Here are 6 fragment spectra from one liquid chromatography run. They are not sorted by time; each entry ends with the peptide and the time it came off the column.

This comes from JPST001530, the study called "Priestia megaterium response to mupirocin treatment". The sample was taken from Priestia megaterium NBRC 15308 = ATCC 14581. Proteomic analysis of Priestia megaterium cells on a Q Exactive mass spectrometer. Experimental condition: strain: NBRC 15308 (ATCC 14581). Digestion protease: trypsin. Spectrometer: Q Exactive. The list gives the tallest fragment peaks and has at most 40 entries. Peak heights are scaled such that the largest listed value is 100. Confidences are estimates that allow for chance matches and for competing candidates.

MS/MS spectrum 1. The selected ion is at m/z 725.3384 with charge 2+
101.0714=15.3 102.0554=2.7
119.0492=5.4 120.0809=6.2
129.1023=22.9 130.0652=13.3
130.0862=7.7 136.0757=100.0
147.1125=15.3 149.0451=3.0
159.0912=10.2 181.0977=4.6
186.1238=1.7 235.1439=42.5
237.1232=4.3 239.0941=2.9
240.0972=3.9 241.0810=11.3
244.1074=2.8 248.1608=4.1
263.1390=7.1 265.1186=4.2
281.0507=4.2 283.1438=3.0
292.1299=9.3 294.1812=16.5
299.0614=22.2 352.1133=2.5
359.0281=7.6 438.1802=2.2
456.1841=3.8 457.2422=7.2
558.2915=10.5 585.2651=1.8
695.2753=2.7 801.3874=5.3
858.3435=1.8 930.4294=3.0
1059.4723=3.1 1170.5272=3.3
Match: VYQEEGWTYFK (firm)
Labelled peaks: 147.1125 y1 | 294.1812 y2 | 457.2422 y3 | 558.2915 y4 | 801.3874 y6 | 930.4294 y7 | 1059.4723 y8 | 263.1390 b2 | 129.1023 y1-H2O | 130.0862 y1-NH3 | 585.2651 y9-H2O++ | 235.1439 a2 | 237.1232 int(TY-CO) | 244.1074 int(GW) | 265.1186 int(TY) | 292.1299 int(YQ) | 101.0714 Imm-Q | 102.0554 Imm-E | 120.0809 Imm-F | 136.0757 Imm-Y | 159.0912 Imm-W
Eluted at 68.9 min

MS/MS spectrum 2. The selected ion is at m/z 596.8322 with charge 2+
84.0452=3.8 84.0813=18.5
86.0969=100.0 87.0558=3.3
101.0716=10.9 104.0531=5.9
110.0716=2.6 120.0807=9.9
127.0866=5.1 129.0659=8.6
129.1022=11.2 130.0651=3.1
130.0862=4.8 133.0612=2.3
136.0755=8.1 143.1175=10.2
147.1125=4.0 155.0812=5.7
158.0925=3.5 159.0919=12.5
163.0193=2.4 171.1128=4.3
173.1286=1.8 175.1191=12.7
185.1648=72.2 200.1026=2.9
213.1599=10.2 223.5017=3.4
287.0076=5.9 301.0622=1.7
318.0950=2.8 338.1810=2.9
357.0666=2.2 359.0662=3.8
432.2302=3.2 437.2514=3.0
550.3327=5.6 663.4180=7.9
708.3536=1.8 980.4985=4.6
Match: LVDSDILVYR (firm)
Labelled peaks: 175.1191 y1 | 338.1810 y2 | 437.2514 y3 | 550.3327 y4 | 663.4180 y5 | 980.4985 y8 | 213.1599 b2 | 158.0925 y1-NH3 | 185.1648 a2 | 318.0950 int(DSD) | 86.0969 Imm-L/I | 136.0755 Imm-Y
Eluted at 67.6 min

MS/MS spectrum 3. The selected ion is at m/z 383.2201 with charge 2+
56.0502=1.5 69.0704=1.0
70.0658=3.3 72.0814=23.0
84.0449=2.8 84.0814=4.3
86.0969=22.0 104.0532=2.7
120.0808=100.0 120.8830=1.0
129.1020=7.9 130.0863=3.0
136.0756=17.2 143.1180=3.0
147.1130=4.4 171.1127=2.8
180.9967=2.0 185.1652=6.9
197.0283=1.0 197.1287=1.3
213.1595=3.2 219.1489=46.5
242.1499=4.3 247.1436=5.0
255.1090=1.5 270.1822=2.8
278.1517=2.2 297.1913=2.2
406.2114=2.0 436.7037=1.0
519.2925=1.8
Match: FVIGAMK (good)
Labelled peaks: 147.1130 y1 | 278.1517 y2 | 406.2114 y4 | 519.2925 y5 | 247.1436 b2 | 129.1020 y1-H2O | 130.0863 y1-NH3 | 219.1489 a2 | 143.1180 int(IG-CO) | 171.1127 int(IG) | 185.1652 int(VI-CO) | 213.1595 int(VI) | 242.1499 int(IGA) | 270.1822 int(VIG) | 72.0814 Imm-V | 84.0814 Imm-K-NH3 | 86.0969 Imm-L/I | 104.0532 Imm-M | 120.0808 Imm-F
Eluted at 41.6 min

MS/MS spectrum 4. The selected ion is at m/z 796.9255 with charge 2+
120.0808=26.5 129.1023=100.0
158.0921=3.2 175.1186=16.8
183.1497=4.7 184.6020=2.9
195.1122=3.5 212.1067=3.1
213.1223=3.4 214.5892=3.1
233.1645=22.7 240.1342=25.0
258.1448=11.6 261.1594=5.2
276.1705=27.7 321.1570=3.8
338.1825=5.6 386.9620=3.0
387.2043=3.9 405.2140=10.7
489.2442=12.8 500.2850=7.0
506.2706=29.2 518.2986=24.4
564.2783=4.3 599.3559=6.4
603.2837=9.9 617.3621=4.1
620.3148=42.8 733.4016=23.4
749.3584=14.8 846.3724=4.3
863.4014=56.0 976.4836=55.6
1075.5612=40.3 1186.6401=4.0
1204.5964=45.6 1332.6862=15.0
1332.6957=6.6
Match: IFKEVLNENPAYR (firm)
Labelled peaks: 175.1186 y1 | 338.1825 y2 | 506.2706 y4 | 620.3148 y5 | 749.3584 y6 | 863.4014 y7 | 976.4836 y8 | 1075.5612 y9 | 1204.5964 y10 | 1332.6862 y11 | 261.1594 b2 | 518.2986 b4 | 617.3621 b5 | 158.0921 y1-NH3 | 321.1570 y2-NH3 | 489.2442 y4-NH3 | 603.2837 y5-NH3 | 846.3724 y7-NH3 | 500.2850 b4-H2O | 599.3559 b5-H2O | 233.1645 a2 | 240.1342 int(KE-H2O) | 258.1448 int(KE) | 276.1705 int(FK) | 387.2043 int(FKE-H2O) | 405.2140 int(FKE) | 120.0808 Imm-F
Eluted at 44.5 min

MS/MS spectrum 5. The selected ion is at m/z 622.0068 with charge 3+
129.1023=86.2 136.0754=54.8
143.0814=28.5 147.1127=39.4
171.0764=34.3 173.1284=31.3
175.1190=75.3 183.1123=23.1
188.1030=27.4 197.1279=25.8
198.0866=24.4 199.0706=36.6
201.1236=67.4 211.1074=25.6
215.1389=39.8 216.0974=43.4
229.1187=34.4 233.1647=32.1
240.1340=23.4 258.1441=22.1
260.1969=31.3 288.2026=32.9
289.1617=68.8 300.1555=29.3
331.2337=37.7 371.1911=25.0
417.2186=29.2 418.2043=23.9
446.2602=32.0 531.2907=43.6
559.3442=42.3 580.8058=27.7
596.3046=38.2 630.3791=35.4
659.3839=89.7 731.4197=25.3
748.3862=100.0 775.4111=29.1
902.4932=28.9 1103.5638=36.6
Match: KEETLFITGNTAIDALK (firm)
Labelled peaks: 147.1127 y1 | 260.1969 y2 | 331.2337 y3 | 446.2602 y4 | 559.3442 y5 | 630.3791 y6 | 902.4932 y9 | 258.1441 b2 | 748.3862 b6 | 129.1023 y1-H2O | 240.1340 b2-H2O | 300.1555 int(AID) | 371.1911 int(AIDA)
Another precursor seems to contribute: NTEVDLSSEIDKLENR/3 at m/z 621.31, with 175.1190 y1 | 216.0974 b2 | 289.1617 y2 | 418.2043 y3 | 531.2907 y4 | 659.3839 y5 | 1103.5638 y9
Eluted at 76.8 min

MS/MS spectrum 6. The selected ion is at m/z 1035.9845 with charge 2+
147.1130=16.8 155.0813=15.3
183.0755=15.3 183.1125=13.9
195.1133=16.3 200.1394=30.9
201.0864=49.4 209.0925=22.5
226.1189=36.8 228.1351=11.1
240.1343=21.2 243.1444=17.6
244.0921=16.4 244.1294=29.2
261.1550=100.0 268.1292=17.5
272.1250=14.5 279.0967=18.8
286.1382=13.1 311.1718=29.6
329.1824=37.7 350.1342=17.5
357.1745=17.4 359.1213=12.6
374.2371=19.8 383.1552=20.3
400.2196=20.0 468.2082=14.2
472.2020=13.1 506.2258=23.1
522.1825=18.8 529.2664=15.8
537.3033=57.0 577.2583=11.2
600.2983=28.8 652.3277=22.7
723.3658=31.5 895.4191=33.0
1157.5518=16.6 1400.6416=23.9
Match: AKEAEAAGADYVGDADYINK (firm)
Labelled peaks: 147.1130 y1 | 261.1550 y2 | 374.2371 y3 | 537.3033 y4 | 652.3277 y5 | 723.3658 y6 | 895.4191 y8 | 1157.5518 y10 | 1400.6416 y13 | 200.1394 b2 | 329.1824 b3 | 400.2196 b4 | 529.2664 b5 | 600.2983 b6 | 243.1444 y2-H2O | 244.1294 y2-NH3 | 183.1125 b2-NH3 | 311.1718 b3-H2O | 183.0755 int(EA-H2O) | 201.0864 int(EA) | 228.1351 int(IN) | 244.0921 int(GAD) | 272.1250 int(AEA) | 279.0967 int(DY) | 350.1342 int(ADY) | 359.1213 int(GDAD) | 506.2258 int(DYIN)
Eluted at 41.3 min